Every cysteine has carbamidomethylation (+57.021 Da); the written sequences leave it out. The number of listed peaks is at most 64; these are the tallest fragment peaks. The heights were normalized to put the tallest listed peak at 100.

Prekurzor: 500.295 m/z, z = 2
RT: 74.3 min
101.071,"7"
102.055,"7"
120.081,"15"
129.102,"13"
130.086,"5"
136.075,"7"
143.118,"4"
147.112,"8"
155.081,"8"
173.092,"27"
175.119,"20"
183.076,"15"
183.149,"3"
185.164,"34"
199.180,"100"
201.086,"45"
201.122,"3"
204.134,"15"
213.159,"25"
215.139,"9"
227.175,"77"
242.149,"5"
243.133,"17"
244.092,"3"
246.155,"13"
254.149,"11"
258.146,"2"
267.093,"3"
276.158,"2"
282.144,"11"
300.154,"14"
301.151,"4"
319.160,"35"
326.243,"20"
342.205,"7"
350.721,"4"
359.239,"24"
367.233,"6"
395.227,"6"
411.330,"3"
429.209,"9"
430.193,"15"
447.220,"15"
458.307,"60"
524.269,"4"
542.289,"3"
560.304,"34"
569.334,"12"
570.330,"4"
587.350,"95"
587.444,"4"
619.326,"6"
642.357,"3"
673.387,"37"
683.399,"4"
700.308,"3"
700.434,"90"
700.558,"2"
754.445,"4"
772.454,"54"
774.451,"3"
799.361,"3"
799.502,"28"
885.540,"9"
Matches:
- EAVLEVLAR, near certain
Mods: none; Theoretical neutral mass: 998.5760 Da; Intensity explained: 50%; Precursor neutral mass: 998.575 Da
Identified fragments:
a1+	102.055
a2+	173.092
y1+	175.119
b2-H2O+	183.076
int. VL-CO	185.164
b2+	201.086
int. VL	213.159
int. LE-CO	215.139
int. LE	243.133
y2+	246.155
b3-H2O+	282.144
b3+	300.154
y6-NH3++	342.205
y6++	350.721
y3+	359.239
b4-H2O+	395.227
y4+	458.307
b5-H2O+	524.269
y5-H2O+	569.334
y5+	587.350
y6+	700.434
y7+	799.502

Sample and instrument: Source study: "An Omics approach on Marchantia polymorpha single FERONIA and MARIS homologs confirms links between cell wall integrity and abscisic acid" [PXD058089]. The biological source of the sample is Marchantia polymorpha. Proteins were proteolysed with trypsin. The fragmentation method was HCD, and the measurements were made on Q Exactive Plus.